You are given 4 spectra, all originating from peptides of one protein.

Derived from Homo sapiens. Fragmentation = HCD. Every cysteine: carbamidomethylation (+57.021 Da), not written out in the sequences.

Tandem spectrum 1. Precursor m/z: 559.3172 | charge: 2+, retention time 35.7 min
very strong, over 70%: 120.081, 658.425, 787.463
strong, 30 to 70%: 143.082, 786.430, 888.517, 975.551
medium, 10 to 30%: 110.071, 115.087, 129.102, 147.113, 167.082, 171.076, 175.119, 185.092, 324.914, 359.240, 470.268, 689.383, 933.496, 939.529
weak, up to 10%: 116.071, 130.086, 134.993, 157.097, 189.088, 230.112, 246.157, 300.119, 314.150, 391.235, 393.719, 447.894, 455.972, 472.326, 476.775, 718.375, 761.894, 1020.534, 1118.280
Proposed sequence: AASTEVSILAR, probability 99%
Annotated peaks: 115.087 [a2+]; 143.082 [b2+]; 171.076 [int. ST-H2O]; 175.119 [y1+]; 189.088 [int. ST]; 230.112 [b3+]; 246.157 [y2+]; 359.240 [y3+]; 472.326 [y4+]; 658.425 [y6+]; 787.463 [y7+]; 888.517 [y8+]; 975.551 [y9+]

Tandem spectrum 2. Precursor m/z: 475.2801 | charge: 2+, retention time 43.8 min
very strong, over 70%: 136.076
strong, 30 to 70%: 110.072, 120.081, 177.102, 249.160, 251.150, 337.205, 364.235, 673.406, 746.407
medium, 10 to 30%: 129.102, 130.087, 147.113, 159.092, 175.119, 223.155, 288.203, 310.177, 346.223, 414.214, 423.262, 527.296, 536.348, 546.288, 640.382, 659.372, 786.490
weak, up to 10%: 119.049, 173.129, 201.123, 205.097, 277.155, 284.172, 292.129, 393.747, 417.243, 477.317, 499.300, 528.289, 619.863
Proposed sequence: YLHLLYK, probability 99%
Annotated peaks: 110.072 [H immonium]; 129.102 [y1-H2O+]; 130.087 [y1-NH3+]; 136.076 [Y immonium]; 147.113 [y1+]; 223.155 [int. LH-CO]; 249.160 [a2+]; 251.150 [int. LH]; 277.155 [b2+]; 310.177 [y2+]; 337.205 [y5++]; 364.235 [int. LHL]; 393.747 [y6++]; 414.214 [b3+]; 423.262 [y3+]; 477.317 [int. LHLL]; 499.300 [a4+]; 527.296 [b4+]; 536.348 [y4+]; 640.382 [b5+]; 673.406 [y5+]; 786.490 [y6+]

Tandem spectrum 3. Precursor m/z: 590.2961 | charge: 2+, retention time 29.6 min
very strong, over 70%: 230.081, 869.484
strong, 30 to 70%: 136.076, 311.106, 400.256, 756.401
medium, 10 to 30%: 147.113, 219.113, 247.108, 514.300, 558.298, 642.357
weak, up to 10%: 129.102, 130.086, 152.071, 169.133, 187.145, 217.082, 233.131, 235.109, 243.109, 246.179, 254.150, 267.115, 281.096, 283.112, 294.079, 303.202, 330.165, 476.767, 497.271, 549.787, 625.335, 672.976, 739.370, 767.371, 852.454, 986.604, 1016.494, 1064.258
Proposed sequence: YM(ox)INQNPGVK, probability 99%
Annotated peaks: 129.102 [y1-H2O+]; 130.086 [y1-NH3+]; 136.076 [Y immonium]; 147.113 [y1+]; 243.109 [int. NQ]; 246.179 [y2+]; 247.108 [b2-CH4SO+]; 254.150 [int. PGV]; 283.112 [a2+]; 303.202 [y3+]; 311.106 [b2+]; 400.256 [y4+]; 497.271 [y5-NH3+]; 514.300 [y5+]; 558.298 [precursor-CH4SO++]; 625.335 [y6-NH3+]; 642.357 [y6+]; 739.370 [y7-NH3+]; 756.401 [y7+]; 852.454 [y8-NH3+]; 869.484 [y8+]

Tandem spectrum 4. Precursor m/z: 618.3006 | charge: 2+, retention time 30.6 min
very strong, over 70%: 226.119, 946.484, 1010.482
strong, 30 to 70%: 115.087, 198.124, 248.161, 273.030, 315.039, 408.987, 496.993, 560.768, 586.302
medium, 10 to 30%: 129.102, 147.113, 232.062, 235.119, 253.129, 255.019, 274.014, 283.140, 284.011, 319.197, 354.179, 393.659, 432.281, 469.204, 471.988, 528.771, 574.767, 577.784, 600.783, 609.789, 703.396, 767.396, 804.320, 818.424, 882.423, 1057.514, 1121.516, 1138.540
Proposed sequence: PQGADSTM(ox)LATK, probability 99%
Annotated peaks: 129.102 [y1-H2O+]; 147.113 [y1+]; 198.124 [a2+]; 226.119 [b2+]; 248.161 [y2+]; 283.140 [b3+]; 319.197 [y3+]; 354.179 [b4+]; 432.281 [y4+]; 469.204 [b5+]; 560.768 [y11-H2O++]; 586.302 [precursor-CH4SO++]; 609.789 [precursor-NH3++]; 703.396 [y7-CH4SO+]; 767.396 [y7+]; 804.320 [b8+]; 818.424 [y8-CH4SO+]; 882.423 [y8+]; 946.484 [y10-CH4SO+]; 1010.482 [y10+]; 1121.516 [y11-NH3+]; 1138.540 [y11+]

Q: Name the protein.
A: Nuclear pore complex protein Nup214 (NUP214, P35658).